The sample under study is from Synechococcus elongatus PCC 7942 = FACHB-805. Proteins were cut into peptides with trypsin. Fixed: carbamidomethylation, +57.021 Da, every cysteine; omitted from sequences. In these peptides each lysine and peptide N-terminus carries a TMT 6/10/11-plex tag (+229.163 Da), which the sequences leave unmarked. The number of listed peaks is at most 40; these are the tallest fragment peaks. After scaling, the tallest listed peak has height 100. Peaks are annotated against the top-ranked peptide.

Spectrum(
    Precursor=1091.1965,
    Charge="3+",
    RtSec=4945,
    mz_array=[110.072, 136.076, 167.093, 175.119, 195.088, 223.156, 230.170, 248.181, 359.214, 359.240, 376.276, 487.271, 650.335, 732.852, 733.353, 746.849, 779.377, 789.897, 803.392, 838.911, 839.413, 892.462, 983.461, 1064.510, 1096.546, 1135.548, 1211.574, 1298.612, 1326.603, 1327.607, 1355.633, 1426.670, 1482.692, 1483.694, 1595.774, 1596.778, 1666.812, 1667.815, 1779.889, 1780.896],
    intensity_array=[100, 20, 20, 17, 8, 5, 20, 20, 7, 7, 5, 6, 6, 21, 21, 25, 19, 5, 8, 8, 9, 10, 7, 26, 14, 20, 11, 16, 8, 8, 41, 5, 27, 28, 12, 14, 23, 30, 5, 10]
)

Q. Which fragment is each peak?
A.
Imm-H 110.07
Imm-Y 136.08
int GH-CO 167.09
y1 175.12
int GH 195.09
intact tag 230.17
b1 359.21
y3 359.24
b2 487.27
b3 650.34
b11++ 746.85
b4 779.38
b12++ 803.39
b13++ 838.91
b13++ iso1 839.41
b5 892.46
y8 983.46
b7 1064.51
y9 1096.55
b8 1135.55
y10 1211.57
b9 1298.61
y11 1326.60
y11 iso1 1327.61
b10 1355.63
y13 1482.69
b25-H2O++ 1483.69
y14 1595.77
y14 iso1 1596.78
y15 1666.81
y15 iso1 1667.82
y16 1779.89
y16 iso1 1780.90

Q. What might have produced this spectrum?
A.
* EQYELGDAYGHIAIGVDDIYATCEAIR, 0.99